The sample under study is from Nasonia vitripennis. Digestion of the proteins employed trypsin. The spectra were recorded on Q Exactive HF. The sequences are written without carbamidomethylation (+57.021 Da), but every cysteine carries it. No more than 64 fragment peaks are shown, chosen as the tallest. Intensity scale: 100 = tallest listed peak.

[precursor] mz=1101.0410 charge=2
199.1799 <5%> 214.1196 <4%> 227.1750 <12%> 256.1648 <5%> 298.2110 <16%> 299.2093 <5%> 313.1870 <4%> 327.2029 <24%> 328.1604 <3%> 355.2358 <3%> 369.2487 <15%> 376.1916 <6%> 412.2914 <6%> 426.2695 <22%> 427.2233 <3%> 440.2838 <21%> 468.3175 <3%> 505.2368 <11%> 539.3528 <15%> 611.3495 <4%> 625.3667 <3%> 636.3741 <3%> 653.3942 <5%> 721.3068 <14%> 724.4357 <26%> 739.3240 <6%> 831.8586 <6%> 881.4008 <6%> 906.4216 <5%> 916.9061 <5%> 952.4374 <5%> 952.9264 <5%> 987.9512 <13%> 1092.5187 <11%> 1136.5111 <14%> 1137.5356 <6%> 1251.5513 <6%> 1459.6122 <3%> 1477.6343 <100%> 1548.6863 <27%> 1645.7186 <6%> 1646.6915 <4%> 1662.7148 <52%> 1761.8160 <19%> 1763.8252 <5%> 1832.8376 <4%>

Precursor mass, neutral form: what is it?
By the relation M = (m/z − 1.00728) × 2, M is 2200.067 Da.

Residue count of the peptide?
21 residues in total.

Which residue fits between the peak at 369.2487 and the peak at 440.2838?
For a gap of 71.0351, the match is alanine (A), with residue mass 71.0371.

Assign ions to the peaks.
[(1477.6343, "y13"), (1662.7148, "y15"), (1548.6863, "y14"), (724.4357, "b8"), (327.2029, "int. LAAA"), (440.2838, "b5"), (1761.8160, "y16"), (298.2110, "b3"), (539.3528, "b6"), (369.2487, "b4"), (1136.5111, "y10"), (721.3068, "y6"), (987.9512, "y19^2"), (227.1750, "b2"), (505.2368, "y4"), (1092.5187, "precursor-17^2"), (881.4008, "y16^2"), (739.3240, "y13^2"), (1645.7186, "y15-17"), (831.8586, "y15^2"), (1251.5513, "y11"), (376.1916, "y3"), (412.2914, "a5"), (653.3942, "b7"), (916.9061, "y17^2"), (906.4216, "y8"), (952.4374, "y18^2"), (199.1799, "a2"), (256.1648, "int. LAA"), (1832.8376, "y17"), (313.1870, "int. AAAV"), (214.1196, "int. VN"), (1459.6122, "y13-18"), (636.3741, "b7-17")]

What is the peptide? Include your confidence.
  ILAAAVNAPEDETGKTDENSR: very high, 99%

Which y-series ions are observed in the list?
y3, y4, y6, y8, y10, y11, y13, y14, y15, y16, y17, y18 and y19.

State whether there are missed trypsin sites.
Uncut after K15; total 1.

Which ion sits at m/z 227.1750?
The ion b2 gives the peak at m/z 227.1750; it corresponds to the first 2 residues (IL), charge 1+.